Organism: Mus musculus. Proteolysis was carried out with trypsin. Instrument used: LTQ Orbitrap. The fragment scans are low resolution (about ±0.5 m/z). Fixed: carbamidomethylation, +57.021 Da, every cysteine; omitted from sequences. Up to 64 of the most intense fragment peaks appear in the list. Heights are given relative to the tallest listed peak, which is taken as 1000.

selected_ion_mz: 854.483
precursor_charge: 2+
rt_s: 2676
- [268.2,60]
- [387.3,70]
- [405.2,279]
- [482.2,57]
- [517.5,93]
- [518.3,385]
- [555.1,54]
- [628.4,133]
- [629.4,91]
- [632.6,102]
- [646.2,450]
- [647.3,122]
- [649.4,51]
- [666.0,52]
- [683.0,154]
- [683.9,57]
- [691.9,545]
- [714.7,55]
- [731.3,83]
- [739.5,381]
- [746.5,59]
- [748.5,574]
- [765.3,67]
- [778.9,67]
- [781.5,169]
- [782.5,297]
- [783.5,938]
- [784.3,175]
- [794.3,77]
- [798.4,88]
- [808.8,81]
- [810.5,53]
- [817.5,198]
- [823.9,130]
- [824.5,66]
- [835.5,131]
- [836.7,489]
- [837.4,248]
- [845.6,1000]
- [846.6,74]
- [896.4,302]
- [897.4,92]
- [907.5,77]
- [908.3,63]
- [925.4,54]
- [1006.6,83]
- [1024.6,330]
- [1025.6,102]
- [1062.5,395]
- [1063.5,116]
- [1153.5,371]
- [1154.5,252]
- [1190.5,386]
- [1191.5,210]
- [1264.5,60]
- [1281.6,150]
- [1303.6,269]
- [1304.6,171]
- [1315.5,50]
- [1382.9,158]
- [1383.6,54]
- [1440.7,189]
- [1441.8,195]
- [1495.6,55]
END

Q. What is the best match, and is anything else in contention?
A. LVLTQEQLHQLHSR(+6)
Match confidence: 0.99

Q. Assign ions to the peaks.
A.
- 268.2: y2
- 405.2: y3
- 518.3: y4
- 646.2: y5
- 647.3: y5 isotope
- 683.0: y11-H2O 2+
- 691.9: y11 2+
- 748.5: y12 2+
- 765.3: y6-H2O
- 783.5: y6
- 784.3: y6 isotope
- 794.3: b7-H2O
- 798.4: y13 2+
- 845.6: precursor-H2O 2+
- 896.4: y7
- 897.4: y7 isotope
- 907.5: b8-H2O
- 925.4: b8
- 1024.6: y8
- 1025.6: y8 isotope
- 1062.5: b9
- 1063.5: b9 isotope
- 1153.5: y9
- 1154.5: y9 isotope
- 1190.5: b10
- 1191.5: b10 isotope
- 1264.5: y10-NH3
- 1281.6: y10
- 1303.6: b11
- 1304.6: b11 isotope
- 1440.7: b12
- 1441.8: b12 isotope
- 1495.6: y12

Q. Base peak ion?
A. The ion at m/z 845.6 is precursor-H2O 2+, corresponding to the whole peptide after loss of water.

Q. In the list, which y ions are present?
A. y2, y3, y4, y5, y6, y7, y8, y9, y10, y11, y12 and y13.

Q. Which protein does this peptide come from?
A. Dynactin subunit 1 (Dctn1, O08788), residues 1265 to 1278.